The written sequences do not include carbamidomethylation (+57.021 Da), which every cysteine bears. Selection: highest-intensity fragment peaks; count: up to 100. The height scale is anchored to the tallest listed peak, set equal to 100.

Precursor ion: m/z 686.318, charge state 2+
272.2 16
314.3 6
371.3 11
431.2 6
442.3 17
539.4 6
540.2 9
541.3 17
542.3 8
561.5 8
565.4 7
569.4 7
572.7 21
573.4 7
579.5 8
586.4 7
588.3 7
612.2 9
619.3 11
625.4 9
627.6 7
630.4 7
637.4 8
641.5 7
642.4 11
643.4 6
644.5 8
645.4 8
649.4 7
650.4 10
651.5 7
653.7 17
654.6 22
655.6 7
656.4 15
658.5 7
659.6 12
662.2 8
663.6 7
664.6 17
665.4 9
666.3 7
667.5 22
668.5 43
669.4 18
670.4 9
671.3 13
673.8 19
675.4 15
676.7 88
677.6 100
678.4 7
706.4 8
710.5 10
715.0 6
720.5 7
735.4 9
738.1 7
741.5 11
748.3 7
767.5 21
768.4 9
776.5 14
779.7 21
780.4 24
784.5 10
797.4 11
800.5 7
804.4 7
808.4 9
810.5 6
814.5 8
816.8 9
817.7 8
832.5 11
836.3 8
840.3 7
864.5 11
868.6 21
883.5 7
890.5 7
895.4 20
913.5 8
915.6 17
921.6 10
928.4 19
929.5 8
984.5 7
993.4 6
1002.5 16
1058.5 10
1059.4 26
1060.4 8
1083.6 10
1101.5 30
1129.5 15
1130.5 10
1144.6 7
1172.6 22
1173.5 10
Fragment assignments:
928.4: y7+
1059.4: y8+ +M
1172.6: y9+ +I
573.4: b5+
993.4: b8+ +EQY
677.6: p-H2O++
929.5: y7+ isotope
1060.4: y8+ isotope
1173.5: y9+ isotope
Proposed peptides:
1. AQIMEEQYMTK	fairly confident
Calculated monoisotopic mass: 1370.6210 Da | Order taken from the database: A1-Q2, E6-Y8, M9-K11

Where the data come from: This sample is of Magallana gigas origin. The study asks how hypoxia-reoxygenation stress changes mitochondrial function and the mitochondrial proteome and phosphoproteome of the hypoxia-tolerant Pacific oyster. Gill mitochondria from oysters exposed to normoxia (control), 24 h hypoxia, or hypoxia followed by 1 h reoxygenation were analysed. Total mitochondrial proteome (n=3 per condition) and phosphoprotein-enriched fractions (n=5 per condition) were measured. Conditions of this sample: material: gill mitochondria; extract: phosphoprotein-enriched mitochondrial proteins. The protease used was trypsin. Fragment masses are of low resolution, good to about 0.5 m/z.